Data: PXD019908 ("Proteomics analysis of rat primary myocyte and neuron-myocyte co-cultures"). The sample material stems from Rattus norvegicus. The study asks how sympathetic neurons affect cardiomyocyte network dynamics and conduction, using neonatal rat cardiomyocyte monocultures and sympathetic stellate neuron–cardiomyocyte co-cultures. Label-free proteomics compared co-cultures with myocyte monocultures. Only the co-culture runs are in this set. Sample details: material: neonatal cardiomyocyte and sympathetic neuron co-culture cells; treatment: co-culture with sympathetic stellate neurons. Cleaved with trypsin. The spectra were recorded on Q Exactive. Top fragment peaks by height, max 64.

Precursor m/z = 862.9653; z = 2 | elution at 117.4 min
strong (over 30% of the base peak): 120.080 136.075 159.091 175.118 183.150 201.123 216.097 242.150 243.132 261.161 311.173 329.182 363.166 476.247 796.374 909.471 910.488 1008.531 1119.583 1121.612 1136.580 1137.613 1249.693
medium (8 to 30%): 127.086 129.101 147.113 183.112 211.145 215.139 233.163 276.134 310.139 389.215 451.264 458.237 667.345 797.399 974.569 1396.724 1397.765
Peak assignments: 175.118 [y1], 451.264 [y3], 667.345 [y5], 796.374 [y6], 909.471 [y7], 1008.531 [y8], 1136.580 [y9], 1249.693 [y10], 1396.724 [y11], 201.123 [b2], 329.182 [b3], 476.247 [b4], 1119.583 [y9-17], 183.112 [b2-18], 311.173 [b3-18], 458.237 [b4-18], 215.139 [internal LE-28], 216.097 [internal SQ], 233.163 [internal FL-28], 242.150 [internal LQ], 243.132 [internal LE], 261.161 [internal FL], 276.134 [internal QF], 363.166 [internal SQF], 389.215 [internal QFL], 120.080 [Imm-F], 136.075 [Imm-Y]
Leading candidate: ISQFLQVLETDLYR
Posterior probability: 99%
Modifications: none
Calculated monoisotopic mass: 1723.9145 Da
Mass error: +0.9 ppm
Matched intensity: 74%
Cleavages seen: 10 of 13
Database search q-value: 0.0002
Neutral mass: 1723.916 Da